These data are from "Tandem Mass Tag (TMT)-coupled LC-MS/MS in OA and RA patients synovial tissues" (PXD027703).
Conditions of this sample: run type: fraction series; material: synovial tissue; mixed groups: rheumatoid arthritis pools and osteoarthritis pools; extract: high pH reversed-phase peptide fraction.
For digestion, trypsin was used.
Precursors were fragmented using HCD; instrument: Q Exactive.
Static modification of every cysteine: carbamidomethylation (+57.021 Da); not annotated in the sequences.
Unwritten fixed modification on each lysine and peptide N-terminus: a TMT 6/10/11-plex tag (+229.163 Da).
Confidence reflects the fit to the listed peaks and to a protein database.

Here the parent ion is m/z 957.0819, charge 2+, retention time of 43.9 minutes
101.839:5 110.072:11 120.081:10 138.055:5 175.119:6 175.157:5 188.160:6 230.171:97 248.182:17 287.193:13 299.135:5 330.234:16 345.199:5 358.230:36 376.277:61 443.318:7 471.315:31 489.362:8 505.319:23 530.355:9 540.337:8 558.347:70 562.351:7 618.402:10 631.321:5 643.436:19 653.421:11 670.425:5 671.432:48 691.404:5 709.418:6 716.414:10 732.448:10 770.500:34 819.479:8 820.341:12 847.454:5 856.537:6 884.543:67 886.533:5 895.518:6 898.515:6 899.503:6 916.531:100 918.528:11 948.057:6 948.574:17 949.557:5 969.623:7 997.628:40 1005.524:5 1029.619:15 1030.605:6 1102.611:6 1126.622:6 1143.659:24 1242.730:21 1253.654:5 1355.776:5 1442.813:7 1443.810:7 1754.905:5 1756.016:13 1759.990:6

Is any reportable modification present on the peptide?
No modifications to list.

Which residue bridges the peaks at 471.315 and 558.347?
The peaks are 87.032 apart, matching serine (S) with residue mass 87.032.

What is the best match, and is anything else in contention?
GALSIVNLPSNLEK (0.99)

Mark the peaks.
230.171 tag ion, 287.193 b1+, 299.135 int(PSN), 330.234 a2+, 358.230 b2+, 376.277 y1+, 443.318 a3+, 471.315 b3+, 505.319 y2+, 530.355 a4+, 540.337 b4-H2O+, 558.347 b4+, 618.402 y3+, 643.436 a5+, 653.421 b5-H2O+, 671.432 b5+, 732.448 y4+, 770.500 b6+, 819.479 y5+, 884.543 b7+, 898.515 y6-H2O+, 899.503 y6-NH3+, 916.531 y6+, 948.574 precursor-NH3++, 997.628 b8+, 1029.619 y7+, 1143.659 y8+, 1242.730 y9+